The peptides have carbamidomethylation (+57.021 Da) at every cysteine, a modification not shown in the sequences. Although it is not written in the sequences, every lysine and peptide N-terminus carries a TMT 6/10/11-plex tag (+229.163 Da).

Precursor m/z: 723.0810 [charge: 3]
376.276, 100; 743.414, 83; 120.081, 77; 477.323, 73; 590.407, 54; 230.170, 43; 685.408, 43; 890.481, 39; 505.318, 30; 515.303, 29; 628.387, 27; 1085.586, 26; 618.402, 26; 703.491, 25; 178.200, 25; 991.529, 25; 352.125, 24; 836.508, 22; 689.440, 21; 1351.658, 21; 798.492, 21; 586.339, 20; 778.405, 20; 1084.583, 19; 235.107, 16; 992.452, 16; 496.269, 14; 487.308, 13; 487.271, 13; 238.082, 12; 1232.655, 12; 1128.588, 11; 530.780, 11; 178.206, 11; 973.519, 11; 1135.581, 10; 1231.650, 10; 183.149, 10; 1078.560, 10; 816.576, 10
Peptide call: DGIIDFTSGSELLITK
Estimated probability: 99%
Formula: C92[13C]8H165N19[15N]2O31; Calculated monoisotopic mass: 2166.2189 Da; Cleavages seen: 12 of 15; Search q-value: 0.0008; From protein: Unconventional myosin-Ic (Myo1c, Q9WTI7); Protein positions: 1032-1047; Residues whose order the peaks leave open: D1-I3, S10-E11
Explained peaks:
376.276, 100 = y1; 743.414, 83 = b5; 120.081, 77 = Imm-F; 477.323, 73 = y2; 590.407, 54 = y3; 230.170, 43 = intact tag; 685.408, 43 = unknown; 890.481, 39 = b6; 505.318, 30 = unknown; 515.303, 29 = b3; 628.387, 27 = b4; 1085.586, 26 = unknown; 618.402, 26 = unknown; 703.491, 25 = y4; 178.200, 25 = unknown; 991.529, 25 = b7; 352.125, 24 = unknown; 836.508, 22 = unknown; 689.440, 21 = unknown; 1351.658, 21 = b11; 798.492, 21 = unknown; 586.339, 20 = unknown; 778.405, 20 = unknown; 1084.583, 19 = unknown; 235.107, 16 = unknown; 992.452, 16 = unknown; 496.269, 14 = unknown; 487.308, 13 = a3; 487.271, 13 = unknown; 238.082, 12 = unknown; 1232.655, 12 = unknown; 1128.588, 11 = unknown; 530.780, 11 = unknown; 178.206, 11 = unknown; 973.519, 11 = b7-H2O; 1135.581, 10 = b9; 1231.650, 10 = unknown; 183.149, 10 = unknown; 1078.560, 10 = b8; 816.576, 10 = y5

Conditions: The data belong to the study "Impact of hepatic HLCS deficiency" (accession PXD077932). Sample from Mus musculus. The sample: run type: fraction series; material: liver; genotype: Hlcs floxed; time: 24 h fasted; tmt mix: eGFP-injected control and iCre-injected Hlcs liver knockout; fraction: 7. Proteins were proteolysed with trypsin. The measurements used Orbitrap Fusion Lumos as the mass spectrometer and HCD for fragmentation.